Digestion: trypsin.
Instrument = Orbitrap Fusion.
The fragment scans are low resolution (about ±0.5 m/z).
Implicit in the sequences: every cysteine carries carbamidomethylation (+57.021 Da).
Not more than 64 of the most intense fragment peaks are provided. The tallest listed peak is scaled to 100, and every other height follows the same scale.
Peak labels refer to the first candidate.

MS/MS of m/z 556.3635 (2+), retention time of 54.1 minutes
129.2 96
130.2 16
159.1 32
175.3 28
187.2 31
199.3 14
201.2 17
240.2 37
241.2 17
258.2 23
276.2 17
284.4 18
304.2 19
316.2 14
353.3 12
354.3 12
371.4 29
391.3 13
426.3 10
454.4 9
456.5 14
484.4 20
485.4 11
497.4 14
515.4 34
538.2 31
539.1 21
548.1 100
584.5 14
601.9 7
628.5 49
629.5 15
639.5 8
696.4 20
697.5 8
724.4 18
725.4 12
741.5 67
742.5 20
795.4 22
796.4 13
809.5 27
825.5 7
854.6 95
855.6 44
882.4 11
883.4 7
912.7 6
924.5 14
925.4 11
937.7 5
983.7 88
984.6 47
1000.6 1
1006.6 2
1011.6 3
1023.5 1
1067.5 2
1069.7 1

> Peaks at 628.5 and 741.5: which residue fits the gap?
A difference of 113.0 is observed; it matches leucine or isoleucine (L/I), residue mass 113.1.

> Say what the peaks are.
175.3 y1 | 240.2 b2-H2O | 258.2 b2 | 353.3 b3-H2O | 371.4 b3 or y6²⁺ | 484.4 b4 | 497.4 y4-H2O | 515.4 y4 | 628.5 y5 | 629.5 y5 M+1 | 741.5 y6 | 742.5 y6 M+1 | 854.6 y7 | 855.6 y7 M+1 | 937.7 b8 | 983.7 y8 | 984.6 y8 M+1

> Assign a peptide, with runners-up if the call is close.
1. KEILLNLLR	secure, 99%

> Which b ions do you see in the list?
b2, b4 and b8.

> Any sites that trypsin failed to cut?
1 in total, after K1.

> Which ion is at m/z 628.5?
For m/z 628.5, the assignment is y5: the last 5 residues (LNLLR), charge 1+.

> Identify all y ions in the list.
y1, y4, y5, y6, y7 and y8.